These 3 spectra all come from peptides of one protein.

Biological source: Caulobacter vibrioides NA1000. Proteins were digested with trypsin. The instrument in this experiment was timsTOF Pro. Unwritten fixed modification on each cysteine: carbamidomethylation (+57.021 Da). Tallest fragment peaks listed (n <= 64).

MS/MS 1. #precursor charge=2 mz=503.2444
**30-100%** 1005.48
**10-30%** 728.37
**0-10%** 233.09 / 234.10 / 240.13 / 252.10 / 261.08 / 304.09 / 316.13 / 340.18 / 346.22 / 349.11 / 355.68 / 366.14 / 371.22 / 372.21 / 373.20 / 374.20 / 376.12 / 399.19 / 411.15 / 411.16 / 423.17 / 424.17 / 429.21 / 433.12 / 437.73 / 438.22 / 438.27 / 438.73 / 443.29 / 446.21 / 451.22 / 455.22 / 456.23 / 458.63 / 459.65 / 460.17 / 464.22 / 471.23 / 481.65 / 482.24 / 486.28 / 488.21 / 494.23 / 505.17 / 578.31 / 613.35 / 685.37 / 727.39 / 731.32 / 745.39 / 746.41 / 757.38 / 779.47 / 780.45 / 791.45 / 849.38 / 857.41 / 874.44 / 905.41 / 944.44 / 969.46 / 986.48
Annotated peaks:
mz,ion
745.39,y6
373.20,y6++
874.44,y7 +E
437.73,y7++
376.12,b3 +MED
505.17,b4 +E
371.22,y3-NH3
613.35,y5-NH3
727.39,y6-H2O
728.37,y6-NH3
857.41,y7-NH3
429.21,y7-NH3++
233.09,a2
494.23,precursor-H2O++
1005.48,precursor
Best match: MEDELRGR
Conf.: probable, 95%

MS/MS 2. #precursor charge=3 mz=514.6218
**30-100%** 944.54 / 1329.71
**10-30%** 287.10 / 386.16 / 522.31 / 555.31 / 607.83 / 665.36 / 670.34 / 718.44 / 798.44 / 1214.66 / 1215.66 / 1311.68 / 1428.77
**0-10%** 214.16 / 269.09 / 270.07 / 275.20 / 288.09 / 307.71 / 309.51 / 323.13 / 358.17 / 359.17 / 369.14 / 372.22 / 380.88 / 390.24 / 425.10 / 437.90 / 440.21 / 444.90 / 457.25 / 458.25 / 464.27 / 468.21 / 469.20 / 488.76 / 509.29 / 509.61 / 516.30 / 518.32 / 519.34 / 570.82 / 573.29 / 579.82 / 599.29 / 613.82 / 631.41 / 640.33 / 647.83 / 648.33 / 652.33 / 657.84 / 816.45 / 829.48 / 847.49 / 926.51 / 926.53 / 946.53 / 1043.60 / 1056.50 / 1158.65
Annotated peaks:
mz,ion
518.32,y4
631.41,y5 +L
718.44,y6 +S
847.49,y7 +E
944.54,y8 +P
1043.60,y9 +V
522.31,y9++
1158.65,y10 +D
579.82,y10++
1215.66,y11 +G
1329.71,y12 +N
665.36,y12++
1428.77,y13 +V
372.22,y3-H2O
829.48,y7-H2O
926.53,y8-H2O
570.82,y10-H2O++
1311.68,y12-H2O
386.16,internal-VNGD
670.34,internal-PESLKD
Best match: IVNGDVPESLKDKK
Conf.: confident, 99%

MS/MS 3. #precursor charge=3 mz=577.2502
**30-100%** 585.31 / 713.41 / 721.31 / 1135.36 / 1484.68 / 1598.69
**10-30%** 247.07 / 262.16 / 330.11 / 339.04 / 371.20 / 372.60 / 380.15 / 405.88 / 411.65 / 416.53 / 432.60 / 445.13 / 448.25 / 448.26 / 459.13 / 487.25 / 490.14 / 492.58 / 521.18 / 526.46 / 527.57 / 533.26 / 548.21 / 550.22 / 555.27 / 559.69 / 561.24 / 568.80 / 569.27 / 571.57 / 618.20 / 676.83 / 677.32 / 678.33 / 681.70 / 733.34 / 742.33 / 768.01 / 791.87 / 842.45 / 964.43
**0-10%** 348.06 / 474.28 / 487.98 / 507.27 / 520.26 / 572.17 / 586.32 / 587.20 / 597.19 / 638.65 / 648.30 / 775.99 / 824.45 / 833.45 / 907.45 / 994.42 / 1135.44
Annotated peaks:
mz,ion
262.16,y2 +SR
448.25,y4 +SV
585.31,y5 +H
713.41,y6 +K
842.45,y7 +E
487.25,y8++ +M
676.83,y11++ +SEY
742.33,y12++ +M
1598.69,y13 +D
247.07,b2 +MD
824.45,y7-H2O
733.34,y12-H2O++
571.57,precursor-NH3+++
380.15,internal-SEY
677.32,y11++ iso1
Best match: MDMSEYMEKHSVSR
Conf.: confident, 99%

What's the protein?
Chaperone protein ClpB (clpB, Q9A9T4).

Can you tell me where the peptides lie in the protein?
IVNGDVPESLKDKK (223-236), MEDELRGR (560-567), MDMSEYMEKHSVSR (630-643).

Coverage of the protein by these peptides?
Covered residues: 36/859 (4%).